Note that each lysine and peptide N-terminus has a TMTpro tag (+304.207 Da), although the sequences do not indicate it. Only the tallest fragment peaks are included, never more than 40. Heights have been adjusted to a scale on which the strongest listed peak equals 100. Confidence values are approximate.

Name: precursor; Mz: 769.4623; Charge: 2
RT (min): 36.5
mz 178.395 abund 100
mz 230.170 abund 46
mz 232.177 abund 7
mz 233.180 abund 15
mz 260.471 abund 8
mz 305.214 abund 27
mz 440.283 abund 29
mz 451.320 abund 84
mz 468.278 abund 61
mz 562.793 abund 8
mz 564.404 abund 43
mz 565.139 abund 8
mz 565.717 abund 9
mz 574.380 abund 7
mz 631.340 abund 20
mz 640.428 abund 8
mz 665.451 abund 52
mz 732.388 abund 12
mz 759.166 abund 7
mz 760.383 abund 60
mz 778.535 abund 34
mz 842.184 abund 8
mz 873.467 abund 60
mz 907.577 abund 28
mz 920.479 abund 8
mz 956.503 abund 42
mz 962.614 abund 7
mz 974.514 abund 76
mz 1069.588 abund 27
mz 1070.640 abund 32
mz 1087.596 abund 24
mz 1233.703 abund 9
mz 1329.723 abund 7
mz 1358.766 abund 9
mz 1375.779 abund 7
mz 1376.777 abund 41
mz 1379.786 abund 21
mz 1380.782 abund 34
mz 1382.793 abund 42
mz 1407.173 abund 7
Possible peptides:
* YYELTIK 99%
PTMs: only the fixed ones
Formula: C61[13C]14H118N10[15N]4O19
Monoisotopic mass: 1536.9049 Da
Error: +3.4 ppm
Bonds covered: 6 of 6
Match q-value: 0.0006
From protein: Tyrosine--tRNA ligase, cytoplasmic (TYS1, P36421)
Neutral mass: 1536.910 Da
Stretches of unproven order: none
Peak labels: y1 (451.32) | y2 (564.40) | y3 (665.45) | y4 (778.54) | y5 (907.58) | y6 (1070.64) | b1 (468.28) | b2 (631.34) | b3 (760.38) | b4 (873.47) | b5 (974.51) | b6 (1087.60) | b5-H2O (956.50) | b6-H2O (1069.59) | a1 (440.28) | a3 (732.39) | intact tag (305.21)

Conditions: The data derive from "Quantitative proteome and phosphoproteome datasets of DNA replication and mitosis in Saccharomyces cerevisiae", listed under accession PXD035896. Organism(s): Saccharomyces cerevisiae. Recorded for this sample: strain: W303; material: cells; genotype: wild type; medium: YEPD (yeast extract, peptone, glucose); method: TMT isobaric labelling. The protease used was trypsin. Which fragmentation method? HCD.